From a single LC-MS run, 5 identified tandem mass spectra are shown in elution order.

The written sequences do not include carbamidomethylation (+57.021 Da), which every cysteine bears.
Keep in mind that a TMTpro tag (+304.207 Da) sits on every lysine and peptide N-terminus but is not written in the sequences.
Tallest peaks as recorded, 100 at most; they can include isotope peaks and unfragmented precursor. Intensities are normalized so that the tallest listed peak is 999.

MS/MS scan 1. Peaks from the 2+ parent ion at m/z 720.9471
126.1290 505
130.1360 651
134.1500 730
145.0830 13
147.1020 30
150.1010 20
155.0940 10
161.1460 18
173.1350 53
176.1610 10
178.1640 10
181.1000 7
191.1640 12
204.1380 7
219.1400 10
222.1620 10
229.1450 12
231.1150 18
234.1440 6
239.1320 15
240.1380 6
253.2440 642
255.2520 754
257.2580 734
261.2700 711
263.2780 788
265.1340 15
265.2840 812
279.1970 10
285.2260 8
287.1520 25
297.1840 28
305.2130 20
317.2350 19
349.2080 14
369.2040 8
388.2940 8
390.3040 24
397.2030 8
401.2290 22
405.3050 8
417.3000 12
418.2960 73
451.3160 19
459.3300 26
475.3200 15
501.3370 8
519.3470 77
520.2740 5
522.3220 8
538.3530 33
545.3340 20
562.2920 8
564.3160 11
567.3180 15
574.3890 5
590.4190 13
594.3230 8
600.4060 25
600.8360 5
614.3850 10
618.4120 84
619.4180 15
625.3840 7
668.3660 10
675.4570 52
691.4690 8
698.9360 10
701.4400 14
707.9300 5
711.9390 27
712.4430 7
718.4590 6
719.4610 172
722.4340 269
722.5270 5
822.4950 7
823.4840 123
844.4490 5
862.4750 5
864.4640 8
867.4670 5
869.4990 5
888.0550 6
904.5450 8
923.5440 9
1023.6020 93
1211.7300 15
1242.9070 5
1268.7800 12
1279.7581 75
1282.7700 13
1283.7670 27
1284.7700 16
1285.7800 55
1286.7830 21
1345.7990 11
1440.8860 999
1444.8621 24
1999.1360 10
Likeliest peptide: ITVTPSSK, probability 0.90
PTMs: only the fixed ones | Calculated monoisotopic mass: 1439.8845 Da | Mass error: -3.3 ppm | Intensity explained: 38% | Bonds covered: 6 of 7 | Taxon: Cricetulus griseus | Order taken from the database: T4-P5
Marked peaks:
parent	1440.8860
tag reporter	134.1500
tag reporter	130.1360
tag reporter	126.1290
y5	823.4840
y7	1023.6020
b3	618.4120
b2	519.3470
b1	418.2960
y2	538.3530
parent-18^2	711.9390
b3-18	600.4060
a1	390.3040
whole tag	305.2130
y1	451.3160
b3 isotope	619.4180
b4-18	701.4400
a3	590.4190
y6-18	904.5450
b2-18	501.3370
y3	625.3840
parent-18^2 isotope	712.4430

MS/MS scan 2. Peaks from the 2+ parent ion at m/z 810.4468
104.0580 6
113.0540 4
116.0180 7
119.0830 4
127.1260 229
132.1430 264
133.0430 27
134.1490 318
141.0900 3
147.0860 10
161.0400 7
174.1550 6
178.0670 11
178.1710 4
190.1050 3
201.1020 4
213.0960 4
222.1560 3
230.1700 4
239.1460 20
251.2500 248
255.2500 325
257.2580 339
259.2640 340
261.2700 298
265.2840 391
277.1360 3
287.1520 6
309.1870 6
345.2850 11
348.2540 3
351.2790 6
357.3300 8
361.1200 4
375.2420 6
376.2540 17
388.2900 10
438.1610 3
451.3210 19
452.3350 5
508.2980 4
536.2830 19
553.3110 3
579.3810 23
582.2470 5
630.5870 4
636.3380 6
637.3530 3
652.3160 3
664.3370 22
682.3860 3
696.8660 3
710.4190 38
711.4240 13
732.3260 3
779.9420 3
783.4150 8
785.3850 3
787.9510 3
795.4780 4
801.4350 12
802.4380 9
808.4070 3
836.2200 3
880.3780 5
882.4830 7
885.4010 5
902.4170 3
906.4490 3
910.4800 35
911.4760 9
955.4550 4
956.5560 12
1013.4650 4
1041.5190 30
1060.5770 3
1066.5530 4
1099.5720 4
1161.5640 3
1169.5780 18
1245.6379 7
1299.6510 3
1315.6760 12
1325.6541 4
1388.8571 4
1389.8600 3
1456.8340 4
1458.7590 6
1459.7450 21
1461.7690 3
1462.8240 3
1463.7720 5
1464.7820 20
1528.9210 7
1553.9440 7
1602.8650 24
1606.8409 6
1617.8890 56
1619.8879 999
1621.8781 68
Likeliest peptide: ACQFVMQK, probability 0.90
PTMs: only the fixed ones | Calculated monoisotopic mass: 1618.8821 Da | Mass error: -1.9 ppm | Intensity explained: 46% | Bonds covered: 6 of 7 | Order taken from the database: F4-V5
Marked peaks:
parent	1619.8879
tag reporter	134.1490
tag reporter	132.1430
tag reporter	127.1260
y3	710.4190
b5	910.4800
b6	1041.5190
imm(C(cam))	133.0430
y2	579.3810
b3	664.3370
b2	536.2830
y1	451.3210
b7	1169.5780
b1	376.2540
y3 isotope	711.4240
y5	956.5560
b5 isotope	911.4760
a5	882.4830
a1	348.2540

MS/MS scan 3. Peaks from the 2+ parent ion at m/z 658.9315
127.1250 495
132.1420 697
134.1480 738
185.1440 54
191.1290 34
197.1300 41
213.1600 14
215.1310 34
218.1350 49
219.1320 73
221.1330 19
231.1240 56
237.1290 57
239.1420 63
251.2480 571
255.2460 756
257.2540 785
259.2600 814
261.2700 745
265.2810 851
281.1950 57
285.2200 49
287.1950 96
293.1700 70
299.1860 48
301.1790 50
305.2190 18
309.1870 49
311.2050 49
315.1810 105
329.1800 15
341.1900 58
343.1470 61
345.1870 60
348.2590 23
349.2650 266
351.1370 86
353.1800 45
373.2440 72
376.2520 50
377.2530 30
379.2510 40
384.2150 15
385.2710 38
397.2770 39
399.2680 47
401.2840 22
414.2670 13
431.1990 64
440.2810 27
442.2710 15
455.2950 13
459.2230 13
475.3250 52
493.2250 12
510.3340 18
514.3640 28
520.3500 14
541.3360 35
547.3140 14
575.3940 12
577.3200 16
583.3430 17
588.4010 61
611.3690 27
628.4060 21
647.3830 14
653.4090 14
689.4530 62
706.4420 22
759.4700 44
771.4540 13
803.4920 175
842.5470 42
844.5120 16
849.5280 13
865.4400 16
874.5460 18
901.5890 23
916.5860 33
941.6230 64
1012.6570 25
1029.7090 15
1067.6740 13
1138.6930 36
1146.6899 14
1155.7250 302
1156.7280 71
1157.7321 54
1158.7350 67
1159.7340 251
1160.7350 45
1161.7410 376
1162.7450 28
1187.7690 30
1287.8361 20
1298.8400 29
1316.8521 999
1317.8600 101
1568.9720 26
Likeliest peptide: AVLTNILLR, probability 0.90
PTMs: only the fixed ones | Calculated monoisotopic mass: 1315.8512 Da | Mass error: -2.1 ppm | Intensity explained: 31% | Bonds covered: 6 of 8 | Taxon: Cricetulus griseus | Order taken from the database: L7-R9
Marked peaks:
parent	1316.8521
tag reporter	134.1480
tag reporter	132.1420
tag reporter	127.1250
b5	803.4920
parent isotope	1317.8600
y8	941.6230
b4	689.4530
b3	588.4010
b2	475.3250
b1	376.2520
y7	842.5470
b6	916.5860
y4	514.3640
b7-17	1012.6570
a1	348.2590
y3	401.2840
y5	628.4060

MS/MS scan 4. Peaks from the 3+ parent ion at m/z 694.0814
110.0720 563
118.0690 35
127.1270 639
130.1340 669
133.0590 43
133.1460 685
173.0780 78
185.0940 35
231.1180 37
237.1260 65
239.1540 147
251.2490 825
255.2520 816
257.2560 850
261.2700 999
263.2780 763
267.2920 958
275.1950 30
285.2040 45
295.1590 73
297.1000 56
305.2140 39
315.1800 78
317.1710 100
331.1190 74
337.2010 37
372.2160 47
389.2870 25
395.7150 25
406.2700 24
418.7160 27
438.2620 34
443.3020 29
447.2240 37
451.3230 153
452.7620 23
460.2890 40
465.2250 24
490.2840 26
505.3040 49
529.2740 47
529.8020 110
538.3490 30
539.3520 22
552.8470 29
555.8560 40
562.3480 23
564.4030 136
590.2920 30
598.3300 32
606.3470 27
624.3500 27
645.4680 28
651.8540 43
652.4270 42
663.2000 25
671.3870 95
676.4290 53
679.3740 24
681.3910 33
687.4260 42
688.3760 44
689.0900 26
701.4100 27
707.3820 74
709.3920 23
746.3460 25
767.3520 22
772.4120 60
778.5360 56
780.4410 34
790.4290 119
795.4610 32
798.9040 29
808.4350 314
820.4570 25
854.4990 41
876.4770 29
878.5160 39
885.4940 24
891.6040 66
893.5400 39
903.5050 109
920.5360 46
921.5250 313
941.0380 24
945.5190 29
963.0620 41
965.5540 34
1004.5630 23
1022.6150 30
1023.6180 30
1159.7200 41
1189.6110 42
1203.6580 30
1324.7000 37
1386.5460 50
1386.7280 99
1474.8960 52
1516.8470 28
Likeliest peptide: EATTTLHMLTLLK, probability 0.99
PTMs: only the fixed ones | Calculated monoisotopic mass: 2079.2259 Da | Mass error: -1.7 ppm | Intensity explained: 36% | Bonds covered: 10 of 12 | Order taken from the database: E1-A2, T10-L11
Marked peaks:
tag reporter	133.1460
tag reporter	130.1340
tag reporter	127.1270
imm(H)	110.0720
b5	808.4350
b6	921.5250
y1	451.3230
y2	564.4030
b5-18	790.4290
b7^2	529.8020
b6-18	903.5050
b4	707.3820
y5	891.6040
y4	778.5360
y10	1474.8960
b2	505.3040
b9^2	651.8540
b8	1189.6110
y9^2	687.4260
y7	1159.7200
whole tag	305.2140
a5	780.4410
b11	1516.8470
b3	606.3470
a1	406.2700

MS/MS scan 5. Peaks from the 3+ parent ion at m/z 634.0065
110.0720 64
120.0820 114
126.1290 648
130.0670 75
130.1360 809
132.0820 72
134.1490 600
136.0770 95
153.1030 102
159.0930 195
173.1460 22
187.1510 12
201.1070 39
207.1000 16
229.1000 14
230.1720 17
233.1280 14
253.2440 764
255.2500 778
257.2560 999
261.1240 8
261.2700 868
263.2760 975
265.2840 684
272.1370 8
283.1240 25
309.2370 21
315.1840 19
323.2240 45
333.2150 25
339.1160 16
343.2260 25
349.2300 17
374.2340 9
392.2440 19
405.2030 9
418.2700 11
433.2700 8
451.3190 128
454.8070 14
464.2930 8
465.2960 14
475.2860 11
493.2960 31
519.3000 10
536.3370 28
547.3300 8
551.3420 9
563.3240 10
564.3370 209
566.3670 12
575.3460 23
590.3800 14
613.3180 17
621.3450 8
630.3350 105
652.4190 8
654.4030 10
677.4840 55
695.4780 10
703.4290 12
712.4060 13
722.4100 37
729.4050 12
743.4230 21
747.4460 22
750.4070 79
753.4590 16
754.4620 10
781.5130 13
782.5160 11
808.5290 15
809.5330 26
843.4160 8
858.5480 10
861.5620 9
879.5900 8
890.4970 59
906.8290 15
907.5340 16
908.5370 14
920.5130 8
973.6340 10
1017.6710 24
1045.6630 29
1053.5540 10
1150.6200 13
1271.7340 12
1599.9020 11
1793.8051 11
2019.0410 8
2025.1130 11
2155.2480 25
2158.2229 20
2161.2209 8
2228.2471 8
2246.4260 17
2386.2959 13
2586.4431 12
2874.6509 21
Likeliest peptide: STAWPYFLPMLNR, probability 0.90
PTMs: only the fixed ones | Calculated monoisotopic mass: 1899.0038 Da | Mass error: -3.2 ppm | Intensity explained: 32% | Bonds covered: 8 of 12 | Order taken from the database: P9-R13
Marked peaks:
tag reporter	130.1360
tag reporter	126.1290
tag reporter	134.1490
b3	564.3370
imm(W)	159.0930
imm(F)	120.0820
y5	630.3350
imm(Y)	136.0770
b4	750.4070
y7	890.4970
b2	493.2960
a3	536.3370
y6	743.4230
b1	392.2440
y5-17	613.3180
a2	465.2960
y9	1150.6200
b2-18	475.2860
y8	1053.5540
y2-17	272.1370

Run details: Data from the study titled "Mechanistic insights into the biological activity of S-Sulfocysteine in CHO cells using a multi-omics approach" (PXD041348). Sampled organism(s): Cricetulus griseus. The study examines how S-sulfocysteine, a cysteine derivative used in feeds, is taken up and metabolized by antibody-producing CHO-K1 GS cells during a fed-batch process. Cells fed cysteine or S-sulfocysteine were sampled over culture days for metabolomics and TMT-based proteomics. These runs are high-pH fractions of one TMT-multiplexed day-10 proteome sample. Conditions of this sample: run type: fraction series; strain: CHO-K1 GS; material: cells; extract: tryptic peptides, high pH reversed-phase fraction; fraction: fraction 4. Digestion of the proteins employed trypsin. Acquisition instrument: timsTOF Pro.